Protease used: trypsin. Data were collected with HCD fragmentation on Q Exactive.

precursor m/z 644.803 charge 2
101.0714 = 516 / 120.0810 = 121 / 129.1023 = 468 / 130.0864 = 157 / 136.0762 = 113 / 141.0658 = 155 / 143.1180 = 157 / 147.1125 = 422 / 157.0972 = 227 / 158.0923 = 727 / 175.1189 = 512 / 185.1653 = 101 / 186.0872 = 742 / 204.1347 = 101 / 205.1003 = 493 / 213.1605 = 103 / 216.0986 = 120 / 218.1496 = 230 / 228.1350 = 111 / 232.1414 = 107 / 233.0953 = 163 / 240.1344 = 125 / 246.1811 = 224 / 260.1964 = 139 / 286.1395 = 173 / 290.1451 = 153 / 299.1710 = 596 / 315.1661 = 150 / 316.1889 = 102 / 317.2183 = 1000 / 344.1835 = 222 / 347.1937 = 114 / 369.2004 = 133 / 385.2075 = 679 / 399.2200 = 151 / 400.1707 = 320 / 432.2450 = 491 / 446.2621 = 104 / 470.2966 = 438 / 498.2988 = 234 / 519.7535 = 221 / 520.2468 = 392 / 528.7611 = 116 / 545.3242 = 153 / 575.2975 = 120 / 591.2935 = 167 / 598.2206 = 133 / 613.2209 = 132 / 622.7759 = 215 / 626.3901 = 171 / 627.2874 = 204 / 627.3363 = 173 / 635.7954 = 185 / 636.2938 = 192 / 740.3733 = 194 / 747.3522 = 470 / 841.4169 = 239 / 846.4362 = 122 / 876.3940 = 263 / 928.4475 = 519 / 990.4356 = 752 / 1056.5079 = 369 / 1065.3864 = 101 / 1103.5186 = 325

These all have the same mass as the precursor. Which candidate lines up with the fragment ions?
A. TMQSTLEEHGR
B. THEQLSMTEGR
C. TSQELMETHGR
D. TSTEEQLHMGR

The answer is TMQSTLEEHGR, option A.

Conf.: 99%
What each peak is:
ion	m/z
imm Q	101.0714
y1-NH3	158.0923
y1	175.1189
a2	205.1003
y2	232.1414
b2	233.0953
internal TLE	344.1835
y3	369.2004
y9-H2O++	519.7535
y9-NH3++	520.2468
y9++	528.7611
y5	627.2874
p-H2O++	635.7954
p-NH3++	636.2938
y6	740.3733
y7	841.4169
y8	928.4475
y9	1056.5079